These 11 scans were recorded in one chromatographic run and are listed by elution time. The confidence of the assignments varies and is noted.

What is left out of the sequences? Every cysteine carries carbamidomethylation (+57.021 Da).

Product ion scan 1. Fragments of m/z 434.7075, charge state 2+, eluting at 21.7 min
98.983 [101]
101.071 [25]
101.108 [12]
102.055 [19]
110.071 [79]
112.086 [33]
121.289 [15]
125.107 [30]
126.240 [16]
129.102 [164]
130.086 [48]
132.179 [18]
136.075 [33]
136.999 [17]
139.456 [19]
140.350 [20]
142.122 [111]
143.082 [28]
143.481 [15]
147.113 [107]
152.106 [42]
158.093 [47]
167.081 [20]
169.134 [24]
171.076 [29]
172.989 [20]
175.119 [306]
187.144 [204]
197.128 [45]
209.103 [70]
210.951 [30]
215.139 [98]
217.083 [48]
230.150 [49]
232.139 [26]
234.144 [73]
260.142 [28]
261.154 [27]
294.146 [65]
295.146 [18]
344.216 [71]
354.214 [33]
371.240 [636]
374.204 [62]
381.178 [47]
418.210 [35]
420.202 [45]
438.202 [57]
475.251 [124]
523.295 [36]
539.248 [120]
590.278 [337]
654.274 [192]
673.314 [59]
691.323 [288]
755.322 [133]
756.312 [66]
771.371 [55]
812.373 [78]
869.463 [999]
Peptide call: ITSGM[Oxidation]ESK
Reliability: 0.70
Also possible: none
Annotated peaks: 147.11 y1; 234.14 y2; 654.27 y6; 755.32 y7; 215.14 b2; 129.10 y1-H2O; 130.09 y1-NH3; 590.28 y6-CH4SO; 691.32 y7-CH4SO; 197.13 b2-H2O; 187.14 a2; 101.11 immonium K; 102.06 immonium E

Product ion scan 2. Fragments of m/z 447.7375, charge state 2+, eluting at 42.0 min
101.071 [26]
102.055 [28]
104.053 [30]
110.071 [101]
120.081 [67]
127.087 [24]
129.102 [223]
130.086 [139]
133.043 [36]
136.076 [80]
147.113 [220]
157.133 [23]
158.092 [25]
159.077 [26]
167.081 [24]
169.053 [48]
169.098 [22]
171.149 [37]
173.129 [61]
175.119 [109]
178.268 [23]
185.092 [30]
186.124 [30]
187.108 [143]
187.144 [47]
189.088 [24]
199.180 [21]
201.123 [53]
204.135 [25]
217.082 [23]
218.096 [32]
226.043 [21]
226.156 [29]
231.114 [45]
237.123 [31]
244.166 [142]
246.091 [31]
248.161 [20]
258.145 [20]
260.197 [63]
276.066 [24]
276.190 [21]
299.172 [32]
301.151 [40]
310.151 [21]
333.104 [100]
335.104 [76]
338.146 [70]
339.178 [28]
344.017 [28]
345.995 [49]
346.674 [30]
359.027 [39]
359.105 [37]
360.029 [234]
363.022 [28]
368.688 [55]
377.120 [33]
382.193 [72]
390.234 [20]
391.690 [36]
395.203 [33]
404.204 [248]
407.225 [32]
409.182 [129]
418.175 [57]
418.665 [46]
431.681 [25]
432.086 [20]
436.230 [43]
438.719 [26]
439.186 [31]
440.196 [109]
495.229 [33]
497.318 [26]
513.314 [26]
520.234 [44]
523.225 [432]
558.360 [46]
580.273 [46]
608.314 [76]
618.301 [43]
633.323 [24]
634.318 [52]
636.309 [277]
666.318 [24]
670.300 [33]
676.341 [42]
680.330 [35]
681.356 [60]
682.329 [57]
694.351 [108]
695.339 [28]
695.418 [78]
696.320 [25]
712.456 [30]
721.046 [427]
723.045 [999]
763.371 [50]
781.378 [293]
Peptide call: LSDFREK
Reliability: 0.55
Also possible: none
Annotated peaks: 147.11 y1; 694.35 y5; 781.38 y6; 201.12 b2; 129.10 y1-H2O; 130.09 y1-NH3; 258.15 y2-H2O; 676.34 y5-H2O; 763.37 y6-H2O; 382.19 y6-H2O²⁺; 173.13 a2; 102.06 immonium E; 120.08 immonium F

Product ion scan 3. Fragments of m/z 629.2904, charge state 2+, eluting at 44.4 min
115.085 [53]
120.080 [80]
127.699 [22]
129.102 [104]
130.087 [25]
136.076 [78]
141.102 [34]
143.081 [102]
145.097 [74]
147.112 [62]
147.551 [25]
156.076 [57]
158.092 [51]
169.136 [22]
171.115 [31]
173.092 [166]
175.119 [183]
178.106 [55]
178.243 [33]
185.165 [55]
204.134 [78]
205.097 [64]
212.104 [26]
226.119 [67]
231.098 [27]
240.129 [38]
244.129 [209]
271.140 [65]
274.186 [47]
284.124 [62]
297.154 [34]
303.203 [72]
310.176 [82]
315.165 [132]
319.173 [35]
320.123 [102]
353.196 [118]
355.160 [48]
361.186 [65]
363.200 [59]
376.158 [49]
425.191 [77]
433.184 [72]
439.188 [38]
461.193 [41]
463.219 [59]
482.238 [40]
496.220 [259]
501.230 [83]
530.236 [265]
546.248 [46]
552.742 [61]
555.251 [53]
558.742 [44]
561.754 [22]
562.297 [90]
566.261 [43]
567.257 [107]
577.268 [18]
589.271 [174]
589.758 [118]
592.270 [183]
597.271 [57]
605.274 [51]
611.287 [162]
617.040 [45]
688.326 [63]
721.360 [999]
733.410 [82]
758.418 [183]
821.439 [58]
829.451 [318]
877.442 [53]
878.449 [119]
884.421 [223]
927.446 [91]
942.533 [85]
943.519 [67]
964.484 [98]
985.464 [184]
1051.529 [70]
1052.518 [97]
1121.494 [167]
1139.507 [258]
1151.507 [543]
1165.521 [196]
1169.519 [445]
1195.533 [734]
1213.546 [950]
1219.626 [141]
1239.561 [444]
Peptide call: no reliable match
Some peaks fit a peptide that may have been co-isolated: TAAAIAGQNGVVGK [z=2] - 147.11 y1; 173.09 b2; 204.13 y2; 244.13 b3; 303.20 y3; 315.17 b4; 758.42 y8; 829.45 y9; 942.53 y10

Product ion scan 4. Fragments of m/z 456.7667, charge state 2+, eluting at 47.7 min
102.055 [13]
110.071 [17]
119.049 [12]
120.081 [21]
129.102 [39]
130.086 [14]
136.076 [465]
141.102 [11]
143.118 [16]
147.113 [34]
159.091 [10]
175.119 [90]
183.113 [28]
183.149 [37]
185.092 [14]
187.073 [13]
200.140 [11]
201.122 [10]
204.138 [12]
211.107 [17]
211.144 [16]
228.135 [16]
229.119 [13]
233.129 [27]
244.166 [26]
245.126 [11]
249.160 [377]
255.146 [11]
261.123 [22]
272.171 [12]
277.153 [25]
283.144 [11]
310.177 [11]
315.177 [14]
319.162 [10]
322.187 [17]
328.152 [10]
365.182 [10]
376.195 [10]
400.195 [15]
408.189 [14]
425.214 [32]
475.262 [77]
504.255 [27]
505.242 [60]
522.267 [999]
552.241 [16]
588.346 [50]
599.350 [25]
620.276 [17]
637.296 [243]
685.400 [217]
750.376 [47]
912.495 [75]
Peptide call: LNPLVNSR
Reliability: 0.85
Also possible: none
Formula: C39H69N13O12
Annotated peaks: 175.12 y1; 376.20 y3; 475.26 y4; 588.35 y5; 685.40 y6; 228.14 b2; 245.13 y2-NH3; 211.11 b2-NH3; 200.14 a2
Further peaks fit a co-eluting peptide: YIDPYSR [z=2] - 277.15 b2; 425.21 y3; 522.27 y4; 637.30 y5; 750.38 y6

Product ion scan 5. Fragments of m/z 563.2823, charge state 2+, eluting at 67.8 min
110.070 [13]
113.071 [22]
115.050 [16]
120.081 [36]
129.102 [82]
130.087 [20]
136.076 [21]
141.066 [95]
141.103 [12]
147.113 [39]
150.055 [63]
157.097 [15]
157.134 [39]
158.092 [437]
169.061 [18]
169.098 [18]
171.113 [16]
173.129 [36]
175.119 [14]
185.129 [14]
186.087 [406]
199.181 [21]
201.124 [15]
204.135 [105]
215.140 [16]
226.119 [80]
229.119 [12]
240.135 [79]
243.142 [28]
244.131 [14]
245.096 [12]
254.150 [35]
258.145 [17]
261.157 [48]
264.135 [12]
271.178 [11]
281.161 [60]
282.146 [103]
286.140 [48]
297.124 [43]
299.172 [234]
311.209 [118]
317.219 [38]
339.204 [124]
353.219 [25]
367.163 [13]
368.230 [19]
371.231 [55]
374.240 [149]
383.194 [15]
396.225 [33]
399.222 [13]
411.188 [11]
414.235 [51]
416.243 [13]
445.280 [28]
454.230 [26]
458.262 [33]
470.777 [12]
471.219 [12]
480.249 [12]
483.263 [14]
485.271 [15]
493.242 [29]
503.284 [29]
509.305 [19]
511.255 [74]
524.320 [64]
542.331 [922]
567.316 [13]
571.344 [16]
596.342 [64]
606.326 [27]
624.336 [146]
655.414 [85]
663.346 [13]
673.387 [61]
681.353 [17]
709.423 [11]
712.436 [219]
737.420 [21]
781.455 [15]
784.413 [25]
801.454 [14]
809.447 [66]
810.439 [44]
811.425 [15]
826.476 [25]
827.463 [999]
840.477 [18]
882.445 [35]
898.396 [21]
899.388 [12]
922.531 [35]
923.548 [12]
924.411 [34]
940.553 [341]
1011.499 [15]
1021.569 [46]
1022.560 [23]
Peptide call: unknown

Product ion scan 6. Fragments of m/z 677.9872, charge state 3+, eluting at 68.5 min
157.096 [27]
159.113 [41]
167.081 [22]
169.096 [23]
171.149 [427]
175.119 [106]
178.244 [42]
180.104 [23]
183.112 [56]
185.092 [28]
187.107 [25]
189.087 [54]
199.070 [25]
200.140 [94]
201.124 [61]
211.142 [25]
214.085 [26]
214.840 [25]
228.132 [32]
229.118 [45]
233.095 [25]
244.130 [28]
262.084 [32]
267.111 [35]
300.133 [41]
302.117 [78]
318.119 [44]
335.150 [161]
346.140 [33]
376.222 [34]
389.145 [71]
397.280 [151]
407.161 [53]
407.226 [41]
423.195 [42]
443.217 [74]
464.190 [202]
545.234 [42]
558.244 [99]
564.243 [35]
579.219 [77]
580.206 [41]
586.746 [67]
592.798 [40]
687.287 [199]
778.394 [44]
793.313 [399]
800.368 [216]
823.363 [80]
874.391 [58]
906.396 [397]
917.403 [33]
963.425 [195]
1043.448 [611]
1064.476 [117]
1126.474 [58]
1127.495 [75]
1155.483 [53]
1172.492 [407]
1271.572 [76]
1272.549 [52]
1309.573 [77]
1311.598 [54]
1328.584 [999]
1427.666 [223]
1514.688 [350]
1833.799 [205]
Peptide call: not identified

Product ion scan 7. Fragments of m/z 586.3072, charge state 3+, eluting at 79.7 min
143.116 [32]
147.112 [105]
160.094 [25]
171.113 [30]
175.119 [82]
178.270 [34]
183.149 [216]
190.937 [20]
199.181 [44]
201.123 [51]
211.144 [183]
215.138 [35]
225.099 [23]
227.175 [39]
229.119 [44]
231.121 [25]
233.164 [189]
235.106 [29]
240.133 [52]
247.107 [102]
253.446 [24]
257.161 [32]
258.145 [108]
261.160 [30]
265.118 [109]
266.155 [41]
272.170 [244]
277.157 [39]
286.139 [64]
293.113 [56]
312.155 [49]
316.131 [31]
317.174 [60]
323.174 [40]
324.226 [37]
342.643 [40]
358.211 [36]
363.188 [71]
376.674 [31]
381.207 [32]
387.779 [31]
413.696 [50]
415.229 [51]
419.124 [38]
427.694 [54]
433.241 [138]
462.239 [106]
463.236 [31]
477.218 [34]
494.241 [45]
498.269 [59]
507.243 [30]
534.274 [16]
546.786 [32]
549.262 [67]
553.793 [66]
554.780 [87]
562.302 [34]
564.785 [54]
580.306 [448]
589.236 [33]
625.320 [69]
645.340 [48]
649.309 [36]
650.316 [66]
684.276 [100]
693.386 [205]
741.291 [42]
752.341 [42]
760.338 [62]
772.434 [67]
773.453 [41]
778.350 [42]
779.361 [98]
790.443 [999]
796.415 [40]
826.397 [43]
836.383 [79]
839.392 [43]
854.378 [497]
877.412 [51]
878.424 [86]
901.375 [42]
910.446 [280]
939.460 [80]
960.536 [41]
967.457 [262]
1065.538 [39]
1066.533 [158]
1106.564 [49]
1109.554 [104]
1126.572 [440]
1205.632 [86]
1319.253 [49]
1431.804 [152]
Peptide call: not identified

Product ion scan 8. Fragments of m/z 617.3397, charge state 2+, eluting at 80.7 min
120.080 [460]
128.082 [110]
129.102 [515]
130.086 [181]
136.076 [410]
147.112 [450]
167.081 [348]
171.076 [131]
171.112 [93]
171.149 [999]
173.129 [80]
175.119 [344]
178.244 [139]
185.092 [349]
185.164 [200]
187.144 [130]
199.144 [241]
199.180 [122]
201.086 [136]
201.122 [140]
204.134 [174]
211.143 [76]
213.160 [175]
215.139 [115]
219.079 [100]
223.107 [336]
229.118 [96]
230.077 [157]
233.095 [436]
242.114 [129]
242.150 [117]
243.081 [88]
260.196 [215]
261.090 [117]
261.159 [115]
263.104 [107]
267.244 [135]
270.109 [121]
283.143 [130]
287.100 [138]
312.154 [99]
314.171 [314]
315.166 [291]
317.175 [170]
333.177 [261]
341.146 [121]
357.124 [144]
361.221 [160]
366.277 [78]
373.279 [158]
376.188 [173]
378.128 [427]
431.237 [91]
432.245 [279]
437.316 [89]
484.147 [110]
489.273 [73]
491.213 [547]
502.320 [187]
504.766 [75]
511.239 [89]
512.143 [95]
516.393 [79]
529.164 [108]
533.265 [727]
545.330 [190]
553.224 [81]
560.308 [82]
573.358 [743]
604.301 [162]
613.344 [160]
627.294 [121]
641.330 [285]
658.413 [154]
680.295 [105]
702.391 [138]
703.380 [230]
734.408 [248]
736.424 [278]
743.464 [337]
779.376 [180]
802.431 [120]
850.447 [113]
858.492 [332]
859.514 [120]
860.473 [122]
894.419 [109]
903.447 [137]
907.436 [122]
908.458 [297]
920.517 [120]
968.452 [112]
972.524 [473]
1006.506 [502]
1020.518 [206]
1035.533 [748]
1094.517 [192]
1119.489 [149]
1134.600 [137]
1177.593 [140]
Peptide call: VVDDFIIVEGK
Reliability: 0.99
Also possible: none
Formula: C57H92N12O18
Annotated peaks: 147.11 y1; 204.13 y2; 333.18 y3; 432.25 y4; 545.33 y5; 658.41 y6; 920.52 y8; 1035.53 y9; 1134.60 y10; 199.14 b2; 314.17 b3; 802.43 b7; 129.10 y1-H2O; 130.09 y1-NH3; 315.17 y3-H2O; 171.15 a2; 376.19 internal DFI; 378.13 internal DDF; 489.27 internal DFII; 491.21 internal DDFI; 120.08 immonium F

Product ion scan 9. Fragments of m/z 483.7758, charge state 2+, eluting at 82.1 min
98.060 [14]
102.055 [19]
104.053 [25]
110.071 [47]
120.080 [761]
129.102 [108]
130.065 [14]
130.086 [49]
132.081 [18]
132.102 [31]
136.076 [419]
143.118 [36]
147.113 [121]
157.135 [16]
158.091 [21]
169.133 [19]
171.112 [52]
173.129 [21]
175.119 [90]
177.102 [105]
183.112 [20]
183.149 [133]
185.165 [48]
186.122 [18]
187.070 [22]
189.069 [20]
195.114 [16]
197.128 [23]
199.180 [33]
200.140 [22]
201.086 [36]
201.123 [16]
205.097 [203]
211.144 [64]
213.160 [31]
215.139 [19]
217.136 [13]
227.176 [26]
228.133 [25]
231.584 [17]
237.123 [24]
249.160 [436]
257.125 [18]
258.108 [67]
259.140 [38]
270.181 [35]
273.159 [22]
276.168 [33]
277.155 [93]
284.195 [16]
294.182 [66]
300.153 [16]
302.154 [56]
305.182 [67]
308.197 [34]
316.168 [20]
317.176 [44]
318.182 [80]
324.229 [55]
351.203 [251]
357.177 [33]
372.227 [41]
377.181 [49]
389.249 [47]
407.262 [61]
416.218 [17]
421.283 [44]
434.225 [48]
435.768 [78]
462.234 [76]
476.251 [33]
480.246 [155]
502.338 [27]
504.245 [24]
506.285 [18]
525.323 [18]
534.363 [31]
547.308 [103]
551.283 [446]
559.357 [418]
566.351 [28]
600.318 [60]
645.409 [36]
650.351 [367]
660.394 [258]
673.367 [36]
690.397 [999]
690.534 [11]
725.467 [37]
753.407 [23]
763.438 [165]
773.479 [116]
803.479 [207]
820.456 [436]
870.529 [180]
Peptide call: unidentified

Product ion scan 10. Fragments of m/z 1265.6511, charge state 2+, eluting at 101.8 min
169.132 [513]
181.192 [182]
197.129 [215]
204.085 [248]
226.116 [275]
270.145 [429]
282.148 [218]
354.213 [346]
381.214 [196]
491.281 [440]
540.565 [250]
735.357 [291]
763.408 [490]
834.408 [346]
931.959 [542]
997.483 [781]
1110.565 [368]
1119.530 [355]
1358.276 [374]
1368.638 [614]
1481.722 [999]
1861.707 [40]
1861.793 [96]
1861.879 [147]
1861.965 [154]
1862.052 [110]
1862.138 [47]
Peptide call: TSVPVPSPGAGVIEELYVEDGTSVK
Reliability: 0.90
Also possible: none
Formula: C112H180N26O40
Annotated peaks: 491.28 y5; 735.36 y7; 834.41 y8; 997.48 y9; 1110.57 y10; 1368.64 y12; 1481.72 y13; 931.96 y18²⁺; 270.15 b3-H2O; 169.13 internal VP-CO; 197.13 internal VP; 226.12 internal PGA; 381.21 internal PVPS

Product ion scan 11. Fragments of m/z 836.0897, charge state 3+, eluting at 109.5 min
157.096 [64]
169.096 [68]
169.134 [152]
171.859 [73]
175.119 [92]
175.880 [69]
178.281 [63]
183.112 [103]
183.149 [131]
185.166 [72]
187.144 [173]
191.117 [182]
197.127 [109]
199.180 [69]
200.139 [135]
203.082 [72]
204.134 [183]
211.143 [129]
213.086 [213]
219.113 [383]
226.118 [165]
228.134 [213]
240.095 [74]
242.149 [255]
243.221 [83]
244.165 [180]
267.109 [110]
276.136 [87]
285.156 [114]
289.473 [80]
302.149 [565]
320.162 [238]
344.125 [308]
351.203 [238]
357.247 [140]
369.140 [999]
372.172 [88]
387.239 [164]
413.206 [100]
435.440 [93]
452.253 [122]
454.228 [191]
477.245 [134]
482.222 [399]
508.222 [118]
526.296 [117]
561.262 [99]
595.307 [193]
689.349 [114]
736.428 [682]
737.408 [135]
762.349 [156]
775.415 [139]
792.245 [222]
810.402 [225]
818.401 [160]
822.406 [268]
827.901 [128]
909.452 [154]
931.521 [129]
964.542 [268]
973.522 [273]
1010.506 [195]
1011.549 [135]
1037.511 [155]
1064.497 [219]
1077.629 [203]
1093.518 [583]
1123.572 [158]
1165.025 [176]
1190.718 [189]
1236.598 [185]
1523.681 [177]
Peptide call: FATIPDMIELDHLTVSGDVTFGK
Reliability: 0.90
Also possible: none
Formula: C113H176N26O36S
Annotated peaks: 204.13 y2; 351.20 y3; 452.25 y4; 810.40 y8; 909.45 y9; 1010.51 y10; 1037.51 y19²⁺; 219.11 b2; 320.16 b3; 302.15 b3-H2O; 191.12 a2

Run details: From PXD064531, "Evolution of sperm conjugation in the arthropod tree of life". The protease here was trypsin. Run on Orbitrap Fusion Lumos.